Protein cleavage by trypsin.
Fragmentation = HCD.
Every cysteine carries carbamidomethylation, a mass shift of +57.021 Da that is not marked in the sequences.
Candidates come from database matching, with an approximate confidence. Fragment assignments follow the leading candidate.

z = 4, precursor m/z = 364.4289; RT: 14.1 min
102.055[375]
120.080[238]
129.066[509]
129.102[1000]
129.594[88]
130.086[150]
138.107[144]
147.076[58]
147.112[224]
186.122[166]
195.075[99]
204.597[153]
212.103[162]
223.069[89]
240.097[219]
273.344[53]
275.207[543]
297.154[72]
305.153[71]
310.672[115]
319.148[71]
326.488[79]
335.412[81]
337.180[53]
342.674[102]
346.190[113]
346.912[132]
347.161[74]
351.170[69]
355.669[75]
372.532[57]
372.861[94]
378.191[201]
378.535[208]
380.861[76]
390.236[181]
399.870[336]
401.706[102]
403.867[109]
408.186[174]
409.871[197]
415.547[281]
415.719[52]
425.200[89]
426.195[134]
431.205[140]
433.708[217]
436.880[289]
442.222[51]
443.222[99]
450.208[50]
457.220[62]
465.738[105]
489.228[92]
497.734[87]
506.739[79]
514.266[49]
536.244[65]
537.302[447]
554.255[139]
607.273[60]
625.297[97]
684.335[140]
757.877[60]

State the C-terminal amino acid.
Lysine, written K.

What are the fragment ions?
y1 at 147.112; y2 at 275.207; y2^2 at 138.107; y3 at 390.236; y4 at 537.302; y5 at 684.335; y5^2 at 342.674; y6^2 at 378.191; y7^2 at 442.222; y8^2 at 506.739; y9^3 at 380.861; y10^3 at 399.870; b4 at 443.222; y1-H2O at 129.102; y1-NH3 at 130.086; y2-NH3^2 at 129.594; y5-CH4SO^2 at 310.672; y6-CH4SO^2 at 346.190; y7-NH3^2 at 433.708; y8-H2O^2 at 497.734; b2-H2O at 240.097; b4-NH3 at 426.195; b5-H2O at 554.255; a1 at 102.055; internal GK at 186.122; immonium F at 120.080

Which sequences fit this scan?
EQGKEQAM(+15.99)FDKK, confident, 99%